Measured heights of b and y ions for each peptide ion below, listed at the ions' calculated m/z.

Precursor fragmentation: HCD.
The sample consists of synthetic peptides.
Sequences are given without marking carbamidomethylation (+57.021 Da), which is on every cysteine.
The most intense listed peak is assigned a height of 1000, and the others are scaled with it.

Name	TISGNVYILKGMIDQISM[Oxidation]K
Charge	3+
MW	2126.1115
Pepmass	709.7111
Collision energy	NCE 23
# | m/z | intensidad | asignación
1 | 215.139 | 217 | b2
2 | 302.171 | 21 | b3
3 | 572.304 | 10 | b6
4 | 622.323 | 10 | y5
5 | 696.883 | 10 | y12^2+
6 | 737.350 | 10 | y6
7 | 778.415 | 72 | y13^2+
8 | 827.949 | 21 | y14^2+
9 | 884.970 | 10 | y15^2+
10 | 913.481 | 62 | y16^2+
11 | 956.997 | 1000 | y17^2+
12 | 1038.496 | 21 | y9

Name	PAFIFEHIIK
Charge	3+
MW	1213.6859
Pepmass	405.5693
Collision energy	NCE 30
# | m/z | intensidad | asignación
1 | 147.113 | 420 | y1
2 | 169.097 | 520 | b2
3 | 255.674 | 120 | y4^2+
4 | 260.197 | 180 | y2
5 | 316.166 | 510 | b3
6 | 373.281 | 250 | y3
7 | 393.729 | 120 | y6^2+
8 | 421.713 | 420 | b7^2+
9 | 429.250 | 310 | b4
10 | 450.271 | 160 | y7^2+
11 | 510.340 | 360 | y4
12 | 523.805 | 120 | y8^2+
13 | 639.382 | 320 | y5
14 | 705.361 | 140 | b6
15 | 786.451 | 1000 | y6
16 | 842.420 | 150 | b7
17 | 899.535 | 350 | y7

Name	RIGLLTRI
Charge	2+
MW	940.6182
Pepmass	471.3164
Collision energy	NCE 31
# | m/z | intensidad | asignación
1 | 132.102 | 220 | y1
2 | 270.192 | 90 | b2
3 | 327.214 | 60 | b3
4 | 389.251 | 120 | y3
5 | 393.266 | 120 | y7^2+
6 | 405.769 | 730 | b7^2+
7 | 440.298 | 460 | b4
8 | 502.335 | 120 | y4
9 | 553.382 | 780 | b5
10 | 615.419 | 50 | y5
11 | 654.430 | 540 | b6
12 | 672.440 | 1000 | y6
13 | 785.524 | 690 | y7

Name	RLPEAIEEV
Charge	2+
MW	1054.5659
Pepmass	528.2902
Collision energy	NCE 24
# | m/z | intensidad | asignación
1 | 118.086 | 250 | y1
2 | 247.129 | 190 | y2
3 | 270.192 | 60 | b2
4 | 284.166 | 30 | b5^2+
5 | 340.708 | 110 | b6^2+
6 | 376.171 | 120 | y3
7 | 405.229 | 250 | b7^2+
8 | 469.751 | 250 | b8^2+
9 | 489.255 | 20 | y4
10 | 496.288 | 70 | b4
11 | 567.325 | 320 | b5
12 | 680.409 | 910 | b6
13 | 786.388 | 40 | y7
14 | 809.452 | 1000 | b7
15 | 938.494 | 600 | b8

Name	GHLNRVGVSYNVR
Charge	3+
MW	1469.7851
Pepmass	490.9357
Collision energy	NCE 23
# | m/z | intensidad | asignación
1 | 195.088 | 353 | b2
2 | 308.172 | 59 | b3
3 | 417.241 | 59 | b8^2+
4 | 582.318 | 294 | y10^2+
5 | 638.326 | 118 | y5
6 | 638.860 | 1000 | y11^2+

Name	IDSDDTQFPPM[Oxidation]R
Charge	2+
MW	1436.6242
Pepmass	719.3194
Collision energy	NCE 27
# | m/z | intensidad | asignación
1 | 175.119 | 50 | y1
2 | 229.118 | 140 | b2
3 | 419.207 | 100 | y3
4 | 431.177 | 30 | b4
5 | 516.260 | 1000 | y4
6 | 546.204 | 40 | b5
7 | 647.252 | 30 | b6
8 | 663.328 | 320 | y5
9 | 775.310 | 50 | b7
10 | 892.435 | 100 | y7
11 | 922.379 | 90 | b8
12 | 1007.461 | 70 | y8
13 | 1122.488 | 50 | y9
14 | 1209.521 | 140 | y10
15 | 1324.547 | 100 | y11

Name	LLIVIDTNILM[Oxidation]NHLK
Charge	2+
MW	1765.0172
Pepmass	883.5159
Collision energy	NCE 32
# | m/z | intensidad | asignación
1 | 147.113 | 40 | y1
2 | 227.175 | 1000 | b2
3 | 260.197 | 60 | y2
4 | 340.259 | 710 | b3
5 | 397.256 | 80 | y3
6 | 439.328 | 290 | b4
7 | 550.300 | 30 | y9^2+
8 | 552.412 | 30 | b5
9 | 607.814 | 50 | y10^2+
10 | 658.334 | 110 | y5
11 | 664.356 | 80 | y11^2+
12 | 713.890 | 70 | y12^2+
13 | 770.432 | 50 | y13^2+
14 | 771.418 | 190 | y6
15 | 826.974 | 10 | y14^2+
16 | 884.502 | 90 | y7
17 | 995.614 | 20 | b9
18 | 998.545 | 100 | y8
19 | 1099.593 | 200 | y9
20 | 1214.620 | 450 | y10
21 | 1327.704 | 380 | y11
22 | 1426.772 | 200 | y12
23 | 1539.856 | 60 | y13

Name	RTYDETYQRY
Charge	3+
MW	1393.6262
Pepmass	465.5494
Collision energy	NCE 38
# | m/z | intensidad | asignación
1 | 182.081 | 50 | y1
2 | 258.156 | 130 | b2
3 | 315.156 | 20 | y4^2+
4 | 338.182 | 130 | y2
5 | 421.219 | 220 | b3
6 | 466.241 | 860 | y3
7 | 536.246 | 1000 | b4
8 | 629.304 | 500 | y4
9 | 665.289 | 330 | b5
10 | 730.352 | 150 | y5
11 | 766.337 | 70 | b6

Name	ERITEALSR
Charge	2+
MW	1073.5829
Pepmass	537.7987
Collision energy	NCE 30
# | m/z | intensidad | asignación
1 | 175.119 | 240 | y1
2 | 262.151 | 50 | y2
3 | 286.151 | 120 | b2
4 | 375.235 | 20 | y3
5 | 446.272 | 280 | y4
6 | 473.277 | 1000 | y8^2+
7 | 500.283 | 20 | b4
8 | 575.315 | 110 | y5
9 | 629.325 | 200 | b5
10 | 676.362 | 260 | y6
11 | 700.362 | 130 | b6
12 | 789.446 | 320 | y7
13 | 813.446 | 200 | b7
14 | 900.479 | 160 | b8

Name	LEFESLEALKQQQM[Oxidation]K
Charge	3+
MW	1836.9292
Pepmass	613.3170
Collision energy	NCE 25
# | m/z | intensidad | asignación
1 | 243.134 | 240 | b2
2 | 390.202 | 10 | b3
3 | 560.295 | 20 | y9^2+
4 | 616.837 | 40 | y10^2+
5 | 660.353 | 140 | y11^2+
6 | 724.874 | 130 | y12^2+
7 | 798.409 | 1000 | y13^2+
8 | 862.930 | 210 | y14^2+

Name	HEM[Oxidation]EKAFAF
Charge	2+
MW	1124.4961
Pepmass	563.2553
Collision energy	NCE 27
# | m/z | intensidad | asignación
1 | 166.086 | 400 | y1
2 | 237.123 | 500 | y2
3 | 267.109 | 500 | b2
4 | 371.663 | 300 | b6^2+
5 | 445.197 | 700 | b7^2+
6 | 480.716 | 1000 | b8^2+
7 | 543.187 | 200 | b4
8 | 671.282 | 300 | b5
9 | 742.319 | 400 | b6
10 | 859.402 | 300 | y7
11 | 889.387 | 300 | b7
12 | 960.424 | 100 | b8
13 | 988.444 | 300 | y8

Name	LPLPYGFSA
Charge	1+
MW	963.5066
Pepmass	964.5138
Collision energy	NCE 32
# | m/z | intensidad | asignación
1 | 177.087 | 70 | y2
2 | 211.144 | 290 | b2
3 | 324.228 | 70 | b3
4 | 381.177 | 50 | y4
5 | 421.281 | 90 | b4
6 | 584.344 | 80 | b5
7 | 641.293 | 1000 | y6
8 | 754.377 | 70 | y7
9 | 851.430 | 90 | y8
10 | 875.466 | 60 | b8

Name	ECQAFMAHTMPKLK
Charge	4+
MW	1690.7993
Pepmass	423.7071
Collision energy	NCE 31
# | m/z | intensidad | asignación
1 | 147.113 | 900 | y1
2 | 243.176 | 60 | y4^2+
3 | 260.197 | 420 | y2
4 | 285.502 | 50 | y7^3+
5 | 290.081 | 160 | b2
6 | 309.181 | 50 | y8^3+
7 | 352.861 | 50 | y9^3+
8 | 388.292 | 70 | y3
9 | 401.884 | 140 | y10^3+
10 | 418.139 | 170 | b3
11 | 425.563 | 30 | y11^3+
12 | 427.749 | 880 | y7^2+
13 | 463.268 | 420 | y8^2+
14 | 485.345 | 810 | y4
15 | 489.176 | 200 | b4
16 | 528.788 | 1000 | y9^2+
17 | 602.323 | 480 | y10^2+
18 | 616.385 | 220 | y5
19 | 636.245 | 50 | b5
20 | 637.841 | 100 | y11^2+
21 | 717.433 | 530 | y6
22 | 854.492 | 100 | y7
23 | 925.529 | 90 | y8

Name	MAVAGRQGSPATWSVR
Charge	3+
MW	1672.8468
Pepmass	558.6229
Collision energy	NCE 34
# | m/z | intensidad | asignación
1 | 175.119 | 140 | y1
2 | 203.085 | 450 | b2
3 | 274.153 | 10 | y4^2+
4 | 274.187 | 10 | y2
5 | 302.153 | 90 | b3
6 | 361.219 | 70 | y3
7 | 408.722 | 50 | y7^2+
8 | 547.299 | 120 | y4
9 | 586.313 | 10 | b6
10 | 622.828 | 10 | y11^2+
11 | 648.346 | 160 | y5
12 | 651.339 | 320 | y12^2+
13 | 686.858 | 870 | y13^2+
14 | 714.372 | 20 | b7
15 | 719.383 | 110 | y6
16 | 736.392 | 1000 | y14^2+
17 | 771.393 | 10 | b8
18 | 771.910 | 680 | y15^2+
19 | 816.436 | 210 | y7
20 | 858.425 | 60 | b9
21 | 903.468 | 20 | y8
22 | 960.490 | 60 | y9
23 | 1088.548 | 40 | y10